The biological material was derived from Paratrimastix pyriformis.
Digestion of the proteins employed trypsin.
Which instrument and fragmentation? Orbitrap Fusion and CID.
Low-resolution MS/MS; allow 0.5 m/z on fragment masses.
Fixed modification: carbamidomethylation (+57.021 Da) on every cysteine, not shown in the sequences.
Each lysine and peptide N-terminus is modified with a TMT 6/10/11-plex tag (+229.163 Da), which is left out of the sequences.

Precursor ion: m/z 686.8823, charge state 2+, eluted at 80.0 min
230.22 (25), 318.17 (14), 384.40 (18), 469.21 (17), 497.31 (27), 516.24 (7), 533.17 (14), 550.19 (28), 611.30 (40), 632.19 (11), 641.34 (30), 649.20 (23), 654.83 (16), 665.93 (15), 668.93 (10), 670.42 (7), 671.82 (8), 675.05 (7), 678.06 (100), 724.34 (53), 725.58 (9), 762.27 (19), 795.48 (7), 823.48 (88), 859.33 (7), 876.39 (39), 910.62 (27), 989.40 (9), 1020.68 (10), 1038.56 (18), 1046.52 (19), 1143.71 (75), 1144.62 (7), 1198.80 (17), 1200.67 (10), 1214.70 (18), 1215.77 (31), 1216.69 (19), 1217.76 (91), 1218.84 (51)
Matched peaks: y4 (550.19), y5 (649.20), y6 (762.27), y7 (876.39), y8 (989.40), y9 (1046.52), b3 (497.31), b4 (611.30), b5 (724.34), b6 (823.48), b7 (910.62), b8 (1038.56), y2-NH3 (318.17), y4-NH3 (533.17), y5-NH3 (632.19), y7-NH3 (859.33), a3 (469.21), a6 (795.48), p-H2O 2+ (678.06)
Call: PGLNLVSQCR
Reliability: almost certain, 99%
Molecular formula: C55[13C]4H102N17[15N]O17S
Monoisotopic mass: 1371.7496 Da
Share of listed intensity explained: 54%
Backbone bonds with an ion: 8 of 9
Organism: Paratrimastix pyriformis
Stretches of unproven order: C9-R10